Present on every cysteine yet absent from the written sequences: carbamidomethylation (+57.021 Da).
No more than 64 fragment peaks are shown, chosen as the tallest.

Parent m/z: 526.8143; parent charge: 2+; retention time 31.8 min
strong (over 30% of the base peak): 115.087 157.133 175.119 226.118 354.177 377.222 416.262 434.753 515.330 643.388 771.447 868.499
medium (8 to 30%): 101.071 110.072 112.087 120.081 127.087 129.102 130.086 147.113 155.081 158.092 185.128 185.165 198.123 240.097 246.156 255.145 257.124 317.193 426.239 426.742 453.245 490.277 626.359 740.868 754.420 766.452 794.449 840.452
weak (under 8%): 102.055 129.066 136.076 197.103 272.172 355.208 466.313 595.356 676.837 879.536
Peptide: IAPQQVVAAR, very high
Molecular formula: C46H81N15O13
Precursor mass error: +0.2 ppm
Backbone bonds with an ion: 8 of 9
Cleavage: one end was not made by the enzyme
Fragment annotation: y6 at 643.388, int PQ at 226.118, y8²⁺ at 434.753, y5 at 515.330, y7 at 771.447, y8 at 868.499, y4 at 416.262, y1 at 175.119, int PQQ at 354.177, a2 at 157.133, y3 at 317.193, y7-NH3 at 754.420, int PQ-CO at 198.123, imm(Q) at 101.071, y8-NH3²⁺ at 426.239, b2 at 185.128, y6-NH3 at 626.359, int QQ at 257.124, imm(R-NH3) at 112.087, y2 at 246.156, y1-NH3 at 158.092, int PQQV at 453.245

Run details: Origin (species): Synechococcus elongatus PCC 7942 = FACHB-805. Conditions of this sample: strain: PCC 7942; material: isolated thylakoid membranes; genotype: wild type; medium: BG11; treatment: growth light (40 µmol photons m-2 s-1); time: 14 days. Digest: trypsin. Measured on Q Exactive.